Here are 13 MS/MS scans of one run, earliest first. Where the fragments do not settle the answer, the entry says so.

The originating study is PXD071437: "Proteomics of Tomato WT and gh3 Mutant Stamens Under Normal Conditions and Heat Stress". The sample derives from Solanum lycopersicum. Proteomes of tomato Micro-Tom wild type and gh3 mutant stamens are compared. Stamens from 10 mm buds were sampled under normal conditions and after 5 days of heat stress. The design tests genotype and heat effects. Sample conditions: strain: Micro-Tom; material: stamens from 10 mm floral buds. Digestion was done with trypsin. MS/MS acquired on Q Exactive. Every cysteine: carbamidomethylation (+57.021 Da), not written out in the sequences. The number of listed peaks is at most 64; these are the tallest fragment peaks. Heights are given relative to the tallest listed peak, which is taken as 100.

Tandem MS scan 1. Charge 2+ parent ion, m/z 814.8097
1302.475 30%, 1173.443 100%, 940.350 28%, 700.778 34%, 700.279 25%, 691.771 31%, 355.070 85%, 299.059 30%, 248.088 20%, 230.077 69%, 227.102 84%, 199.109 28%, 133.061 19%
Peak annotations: y1 at 133.061, y2 at 248.088, y9 at 1173.443, y10 at 1302.475, y11²⁺ at 700.279, b2 at 230.077, y7-NH3 at 940.350, y11-NH3²⁺ at 691.771, internal-PE-CO at 199.109, internal-PE at 227.102, y11²⁺ isotope at 700.778
Sequence: DNPETDECRTYDN (fairly high, 90%)
Modified residues: only the fixed ones | Formula: C63H93N19O30S | Share of listed intensity explained: 80% | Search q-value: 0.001 | Organism: Solanum lycopersicum

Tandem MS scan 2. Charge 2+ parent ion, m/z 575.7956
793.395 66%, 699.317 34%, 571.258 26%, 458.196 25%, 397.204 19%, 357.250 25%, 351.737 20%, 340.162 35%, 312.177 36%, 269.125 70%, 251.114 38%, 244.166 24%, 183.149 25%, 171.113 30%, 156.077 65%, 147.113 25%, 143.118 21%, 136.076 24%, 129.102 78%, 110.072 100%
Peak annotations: nothing assigned
Sequence: none found

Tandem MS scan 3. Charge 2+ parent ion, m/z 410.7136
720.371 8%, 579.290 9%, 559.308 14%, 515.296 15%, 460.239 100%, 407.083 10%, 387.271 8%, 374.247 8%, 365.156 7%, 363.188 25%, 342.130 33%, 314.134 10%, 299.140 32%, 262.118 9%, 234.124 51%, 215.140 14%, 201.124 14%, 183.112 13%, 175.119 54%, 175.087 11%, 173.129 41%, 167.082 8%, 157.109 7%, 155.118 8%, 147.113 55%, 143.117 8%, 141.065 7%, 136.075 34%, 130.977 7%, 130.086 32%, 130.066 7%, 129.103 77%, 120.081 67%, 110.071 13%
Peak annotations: y1 at 147.113, y3 at 363.188, y4 at 460.239, y5 at 559.308, b2 at 262.118, y1-H2O at 129.103, y1-NH3 at 130.086, a2 at 234.124, internal-PSE at 314.134, immonium F at 120.081
Sequence: NFVPSEK (medium, 70%); or another sequence or form (very low, 30%)

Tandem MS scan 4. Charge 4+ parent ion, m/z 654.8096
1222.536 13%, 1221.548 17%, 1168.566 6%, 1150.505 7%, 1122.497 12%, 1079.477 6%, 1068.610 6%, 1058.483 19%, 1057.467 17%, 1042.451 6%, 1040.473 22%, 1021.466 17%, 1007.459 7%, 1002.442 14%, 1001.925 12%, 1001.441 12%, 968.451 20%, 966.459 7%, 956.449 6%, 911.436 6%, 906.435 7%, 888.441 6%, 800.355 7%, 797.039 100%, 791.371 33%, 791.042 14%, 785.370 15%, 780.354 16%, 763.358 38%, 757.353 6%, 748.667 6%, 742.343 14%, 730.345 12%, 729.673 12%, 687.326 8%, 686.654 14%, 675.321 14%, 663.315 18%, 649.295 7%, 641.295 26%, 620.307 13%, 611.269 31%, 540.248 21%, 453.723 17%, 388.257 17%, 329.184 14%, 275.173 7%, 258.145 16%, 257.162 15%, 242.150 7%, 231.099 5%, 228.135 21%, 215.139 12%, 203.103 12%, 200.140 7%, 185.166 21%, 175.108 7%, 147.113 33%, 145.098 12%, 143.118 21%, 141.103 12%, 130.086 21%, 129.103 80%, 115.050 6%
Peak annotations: nothing assigned
Sequence: no peptide assigned

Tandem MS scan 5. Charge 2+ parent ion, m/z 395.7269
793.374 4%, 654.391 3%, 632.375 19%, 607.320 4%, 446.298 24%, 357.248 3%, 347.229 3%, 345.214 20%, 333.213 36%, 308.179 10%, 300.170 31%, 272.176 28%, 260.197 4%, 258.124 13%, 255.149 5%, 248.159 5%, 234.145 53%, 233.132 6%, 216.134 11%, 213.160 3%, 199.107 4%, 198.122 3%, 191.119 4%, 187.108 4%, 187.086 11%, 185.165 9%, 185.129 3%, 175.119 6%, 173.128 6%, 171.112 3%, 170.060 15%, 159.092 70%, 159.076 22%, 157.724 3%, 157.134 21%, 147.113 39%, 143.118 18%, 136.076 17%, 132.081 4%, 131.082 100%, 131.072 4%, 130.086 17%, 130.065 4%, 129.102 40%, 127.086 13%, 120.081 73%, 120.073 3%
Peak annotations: y1 at 147.113, y2 at 234.145, y3 at 333.213, y4 at 446.298, y5 at 632.375, b2 at 159.076, y1-H2O at 129.102, y1-NH3 at 130.086, y2-H2O at 216.134, y5-NH3²⁺ at 308.179, a2 at 131.082, internal-LV-CO at 185.165, internal-VS at 187.108, internal-LV at 213.160, internal-AW at 258.124, internal-WL-CO at 272.176, internal-WL at 300.170, immonium W at 159.092
Sequence: SAWLVSK (fairly high, 90%)
Modified residues: none | Formula: C37H59N9O10 | Share of listed intensity explained: 66% | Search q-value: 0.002 | Organism: Solanum lycopersicum

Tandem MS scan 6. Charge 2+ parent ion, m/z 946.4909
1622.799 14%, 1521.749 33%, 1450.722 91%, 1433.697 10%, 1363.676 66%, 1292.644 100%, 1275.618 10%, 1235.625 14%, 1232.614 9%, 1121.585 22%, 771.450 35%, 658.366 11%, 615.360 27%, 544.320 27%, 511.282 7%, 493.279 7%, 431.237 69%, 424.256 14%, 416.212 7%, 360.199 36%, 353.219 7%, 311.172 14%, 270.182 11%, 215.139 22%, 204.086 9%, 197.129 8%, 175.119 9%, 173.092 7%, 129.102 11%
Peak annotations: nothing assigned
Sequence: not identified

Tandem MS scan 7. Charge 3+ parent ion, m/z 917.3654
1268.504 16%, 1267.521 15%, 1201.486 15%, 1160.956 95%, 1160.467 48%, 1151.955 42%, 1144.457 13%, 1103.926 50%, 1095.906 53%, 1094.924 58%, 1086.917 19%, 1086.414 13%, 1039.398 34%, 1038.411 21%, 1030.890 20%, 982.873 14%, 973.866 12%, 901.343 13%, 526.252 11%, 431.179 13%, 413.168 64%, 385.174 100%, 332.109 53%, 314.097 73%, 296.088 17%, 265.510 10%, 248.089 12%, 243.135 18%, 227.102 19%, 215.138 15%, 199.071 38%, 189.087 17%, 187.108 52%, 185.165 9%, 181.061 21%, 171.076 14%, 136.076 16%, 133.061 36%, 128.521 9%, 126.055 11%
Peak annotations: nothing assigned
Sequence: no peptide assigned

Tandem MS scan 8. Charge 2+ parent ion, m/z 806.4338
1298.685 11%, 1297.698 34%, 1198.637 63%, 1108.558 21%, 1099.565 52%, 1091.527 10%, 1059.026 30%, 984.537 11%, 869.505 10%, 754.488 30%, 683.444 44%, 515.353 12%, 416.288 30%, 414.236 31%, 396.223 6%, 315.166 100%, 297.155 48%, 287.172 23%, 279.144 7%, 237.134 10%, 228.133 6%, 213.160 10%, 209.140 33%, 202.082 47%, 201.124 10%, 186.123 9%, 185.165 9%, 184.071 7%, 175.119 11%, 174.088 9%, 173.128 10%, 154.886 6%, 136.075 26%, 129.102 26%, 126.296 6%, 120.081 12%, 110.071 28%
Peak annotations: nothing assigned
Sequence: unidentified

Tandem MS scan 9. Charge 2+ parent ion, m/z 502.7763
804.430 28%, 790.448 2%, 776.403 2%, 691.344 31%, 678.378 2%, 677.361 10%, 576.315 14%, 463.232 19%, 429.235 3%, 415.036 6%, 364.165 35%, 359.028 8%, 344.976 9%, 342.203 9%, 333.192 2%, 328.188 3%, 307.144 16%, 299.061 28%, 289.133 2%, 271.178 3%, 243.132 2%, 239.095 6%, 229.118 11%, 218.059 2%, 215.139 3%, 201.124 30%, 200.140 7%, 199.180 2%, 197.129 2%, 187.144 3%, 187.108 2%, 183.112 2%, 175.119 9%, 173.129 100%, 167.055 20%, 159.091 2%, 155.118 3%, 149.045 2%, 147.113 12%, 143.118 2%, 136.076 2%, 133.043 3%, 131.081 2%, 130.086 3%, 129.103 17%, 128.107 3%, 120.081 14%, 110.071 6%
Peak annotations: y1 at 147.113, y2 at 307.144, y3 at 364.165, y4 at 463.232, y5 at 576.315, y6 at 691.344, y7 at 804.430, b2 at 201.124, b4 at 429.235, y1-H2O at 129.103, y1-NH3 at 130.086, y2-H2O at 289.133, b2-H2O at 183.112, a2 at 173.129, internal-GC at 218.059, internal-ID at 229.118, internal-DLV at 328.188, internal-LID at 342.203, immonium C(cam) at 133.043
Sequence: SLIDLVGCK (high, 99%)
Modified residues: only the fixed ones | Formula: C43H77N11O14S | Share of listed intensity explained: 67% | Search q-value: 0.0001 | Organism: Solanum lycopersicum

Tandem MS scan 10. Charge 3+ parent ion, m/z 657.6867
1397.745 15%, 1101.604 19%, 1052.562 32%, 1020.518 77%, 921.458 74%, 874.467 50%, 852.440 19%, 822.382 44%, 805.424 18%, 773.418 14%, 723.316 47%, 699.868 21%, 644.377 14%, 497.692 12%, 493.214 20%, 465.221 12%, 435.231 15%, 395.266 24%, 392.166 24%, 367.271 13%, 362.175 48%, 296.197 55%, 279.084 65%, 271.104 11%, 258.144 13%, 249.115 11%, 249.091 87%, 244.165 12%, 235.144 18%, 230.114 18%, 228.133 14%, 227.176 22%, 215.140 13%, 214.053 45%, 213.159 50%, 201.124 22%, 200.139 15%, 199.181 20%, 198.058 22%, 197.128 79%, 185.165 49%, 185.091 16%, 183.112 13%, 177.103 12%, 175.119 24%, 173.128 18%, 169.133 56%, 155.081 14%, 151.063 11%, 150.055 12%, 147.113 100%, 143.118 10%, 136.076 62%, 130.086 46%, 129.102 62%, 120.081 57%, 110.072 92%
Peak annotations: nothing assigned
Sequence: not identified

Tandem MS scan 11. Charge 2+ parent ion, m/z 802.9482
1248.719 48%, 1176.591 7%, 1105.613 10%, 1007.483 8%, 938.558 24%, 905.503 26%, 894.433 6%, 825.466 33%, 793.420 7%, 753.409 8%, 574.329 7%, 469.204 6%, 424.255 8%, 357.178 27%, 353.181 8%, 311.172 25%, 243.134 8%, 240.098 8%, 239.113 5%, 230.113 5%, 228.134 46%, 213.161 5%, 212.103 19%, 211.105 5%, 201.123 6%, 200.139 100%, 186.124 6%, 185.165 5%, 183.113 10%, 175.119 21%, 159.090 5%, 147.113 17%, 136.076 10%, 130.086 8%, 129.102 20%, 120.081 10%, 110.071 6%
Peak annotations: y1 at 147.113, y7 at 825.466, y8 at 938.558, y11 at 1248.719, b2 at 228.134, b3 at 357.178, y1-H2O at 129.102, y1-NH3 at 130.086, b2-NH3 at 211.105, a2 at 200.139, internal-IS-H2O at 183.113, internal-VI-CO at 185.165, internal-IS at 201.123, internal-PN at 212.103, internal-VI at 213.161, internal-IE at 243.134, internal-PNV at 311.172, internal-PNVI at 424.255, immonium Y at 136.076
Sequence: NIEPNVISYTTLIK (fairly high, 90%)
Modified residues: none | Formula: C73H121N17O23 | Share of listed intensity explained: 73% | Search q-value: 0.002 | Organism: Solanum lycopersicum

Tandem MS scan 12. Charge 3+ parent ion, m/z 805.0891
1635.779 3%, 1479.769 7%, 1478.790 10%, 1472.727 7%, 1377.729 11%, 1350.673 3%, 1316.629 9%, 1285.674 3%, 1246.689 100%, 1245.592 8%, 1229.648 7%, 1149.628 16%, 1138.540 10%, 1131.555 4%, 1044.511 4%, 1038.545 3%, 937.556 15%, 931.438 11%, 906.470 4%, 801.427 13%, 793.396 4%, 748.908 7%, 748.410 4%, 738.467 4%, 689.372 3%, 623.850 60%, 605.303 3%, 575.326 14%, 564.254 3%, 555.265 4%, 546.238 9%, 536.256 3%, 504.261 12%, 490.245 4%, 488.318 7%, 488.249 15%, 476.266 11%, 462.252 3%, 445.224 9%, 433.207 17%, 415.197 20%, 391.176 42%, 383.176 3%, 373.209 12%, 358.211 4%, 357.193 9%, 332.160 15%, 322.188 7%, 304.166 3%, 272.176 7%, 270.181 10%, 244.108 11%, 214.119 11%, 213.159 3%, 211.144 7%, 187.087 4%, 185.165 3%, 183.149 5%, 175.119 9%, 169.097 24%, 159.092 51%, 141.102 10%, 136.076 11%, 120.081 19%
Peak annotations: nothing assigned
Sequence: none found

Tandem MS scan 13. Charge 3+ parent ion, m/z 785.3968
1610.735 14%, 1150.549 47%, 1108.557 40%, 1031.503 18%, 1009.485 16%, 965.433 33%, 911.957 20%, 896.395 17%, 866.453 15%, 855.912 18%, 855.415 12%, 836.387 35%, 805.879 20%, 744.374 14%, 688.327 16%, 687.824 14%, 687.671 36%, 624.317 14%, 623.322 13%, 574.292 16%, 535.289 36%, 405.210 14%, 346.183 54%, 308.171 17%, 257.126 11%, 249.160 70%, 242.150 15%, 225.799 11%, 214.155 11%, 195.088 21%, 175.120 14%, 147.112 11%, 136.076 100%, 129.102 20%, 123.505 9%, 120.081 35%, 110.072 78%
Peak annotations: nothing assigned
Sequence: no confident match